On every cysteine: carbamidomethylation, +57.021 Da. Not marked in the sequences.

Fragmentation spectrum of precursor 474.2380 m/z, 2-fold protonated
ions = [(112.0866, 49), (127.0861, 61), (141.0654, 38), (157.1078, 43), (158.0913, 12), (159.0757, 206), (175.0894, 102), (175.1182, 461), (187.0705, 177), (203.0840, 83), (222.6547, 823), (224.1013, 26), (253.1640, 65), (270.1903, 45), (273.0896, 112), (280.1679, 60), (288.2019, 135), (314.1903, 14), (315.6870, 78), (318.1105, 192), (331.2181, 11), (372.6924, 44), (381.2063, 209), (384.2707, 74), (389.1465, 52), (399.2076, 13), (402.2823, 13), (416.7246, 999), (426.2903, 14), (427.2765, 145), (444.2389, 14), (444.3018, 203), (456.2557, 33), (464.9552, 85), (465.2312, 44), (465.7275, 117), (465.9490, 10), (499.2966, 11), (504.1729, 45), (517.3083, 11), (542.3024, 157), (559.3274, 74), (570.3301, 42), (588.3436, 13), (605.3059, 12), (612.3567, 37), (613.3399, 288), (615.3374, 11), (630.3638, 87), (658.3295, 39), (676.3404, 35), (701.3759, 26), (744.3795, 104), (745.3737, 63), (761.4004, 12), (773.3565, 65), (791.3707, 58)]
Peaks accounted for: 416.7246 (y7 2+); 175.1182 (y1); 613.3399 (y5-NH3); 381.2063 (y6 2+); 159.0757 (a2); 444.3018 (y3); 318.1105 (b3); 187.0705 (b2); 542.3024 (y4-NH3); 427.2765 (y3-NH3); 465.7275 (p-NH3 2+); 744.3795 (y6-NH3); 175.0894 (int. AM-CO); 630.3638 (y5); 203.0840 (int. AM); 315.6870 (y5 2+); 559.3274 (y4); 773.3565 (b7); 280.1679 (y4 2+); 389.1465 (b4); 112.0866 (Imm-R-NH3); 504.1729 (b5); 270.1903 (int. IR); 465.2312 (p-H2O 2+); 372.6924 (y6-NH3 2+); 157.1078 (y1-H2O); 612.3567 (y5-H2O); 456.2557 (int. ADIR); 426.2903 (y3-H2O); 314.1903 (y2-NH3); 158.0913 (y1-NH3); 761.4004 (y6); 331.2181 (y2)
Putative peptide: DAMADIRR (confidence 99%)
PTMs: none; Molecular formula: C37H66N14O13S; Calculated mass: 946.4654 Da; Mass error: -4.2 ppm; Protein: Coiled-coil domain-containing protein 158 (CCDC158, Q5M9N0); Position in protein: 127-134; Organism: Homo sapiens; Precursor neutral mass: 946.461 Da; Stretches of unproven order: none

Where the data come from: The sample analysed here came from Homo sapiens. Enzyme: trypsin. Ions fragmented via HCD.